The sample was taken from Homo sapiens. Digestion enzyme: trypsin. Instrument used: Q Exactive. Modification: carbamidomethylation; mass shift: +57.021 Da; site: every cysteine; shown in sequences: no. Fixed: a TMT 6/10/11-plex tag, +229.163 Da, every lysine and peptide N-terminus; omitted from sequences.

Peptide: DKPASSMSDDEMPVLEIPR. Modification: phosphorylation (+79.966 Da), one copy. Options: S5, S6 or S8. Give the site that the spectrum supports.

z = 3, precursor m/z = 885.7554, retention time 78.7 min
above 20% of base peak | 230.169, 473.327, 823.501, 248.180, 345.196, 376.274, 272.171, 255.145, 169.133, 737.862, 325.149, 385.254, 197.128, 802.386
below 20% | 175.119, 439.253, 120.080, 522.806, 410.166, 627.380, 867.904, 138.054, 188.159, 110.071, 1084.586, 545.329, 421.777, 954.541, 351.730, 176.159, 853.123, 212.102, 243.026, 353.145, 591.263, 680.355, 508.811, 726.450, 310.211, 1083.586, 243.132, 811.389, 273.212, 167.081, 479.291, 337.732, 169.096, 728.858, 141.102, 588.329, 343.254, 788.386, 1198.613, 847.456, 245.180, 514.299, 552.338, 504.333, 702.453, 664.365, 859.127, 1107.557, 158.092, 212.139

The assignment to S8 agrees with b6++ at 522.806 and b7++ at 588.329, while the assignment to S6 does not. S8 fits b5++ at 479.291, b6++ at 522.806 and b7++ at 588.329; the alternative, S5, fails to. The position is S8, as in DKPASSMS[Phospho]DDEMPVLEIPR.

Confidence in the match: 95%
Fragment assignments: 175.12 (y1), 272.17 (y2), 385.25 (y3), 514.30 (y4), 627.38 (y5), 726.45 (y6), 823.50 (y7), 954.54 (y8), 1083.59 (y9), 1198.61 (y10), 345.20 (b1), 702.45 (b2), 351.73 (b2++), 479.29 (b5++), 522.81 (b6++), 588.33 (b7++), 158.09 (y1-NH3), 255.15 (y2-NH3), 680.36 (b9-H3PO4++), 737.86 (b10-H3PO4++), 802.39 (b11-H3PO4++), 867.90 (b12-H3PO4++), 310.21 (internal PVL), 439.25 (internal PVLE), 552.34 (internal PVLEI), 230.17 (whole tag), 1084.59 (y9 isotope)